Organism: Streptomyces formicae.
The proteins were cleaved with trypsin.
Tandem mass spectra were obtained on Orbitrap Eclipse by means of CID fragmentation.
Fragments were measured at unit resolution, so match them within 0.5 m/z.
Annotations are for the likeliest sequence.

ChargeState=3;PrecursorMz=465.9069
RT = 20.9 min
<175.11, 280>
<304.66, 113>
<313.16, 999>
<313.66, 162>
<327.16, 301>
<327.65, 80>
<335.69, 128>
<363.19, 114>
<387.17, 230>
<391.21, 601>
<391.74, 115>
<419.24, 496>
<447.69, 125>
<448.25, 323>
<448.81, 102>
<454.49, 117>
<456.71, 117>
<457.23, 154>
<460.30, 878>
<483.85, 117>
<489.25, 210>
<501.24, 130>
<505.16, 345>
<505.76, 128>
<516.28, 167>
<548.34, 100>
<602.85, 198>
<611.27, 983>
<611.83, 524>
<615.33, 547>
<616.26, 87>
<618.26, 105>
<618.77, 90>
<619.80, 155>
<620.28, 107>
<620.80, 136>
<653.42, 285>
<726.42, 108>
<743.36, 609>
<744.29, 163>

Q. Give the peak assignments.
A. y1 175.11, y3 387.17, a1 or b4 2+ 391.21, b1 419.24, b5 2+ 448.25, y8 2+ 489.25, y4 501.24, b6 2+ 505.16, b2 516.28, b8 2+ 611.27, y5 615.33, y5 isotope 616.26, b3 653.42, y6 743.36, y6 isotope 744.29

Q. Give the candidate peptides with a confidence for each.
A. [+304.2071]-NPHQNNPDR
P(correct): 99%

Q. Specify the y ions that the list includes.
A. y1, y3, y4, y5, y6 and y8.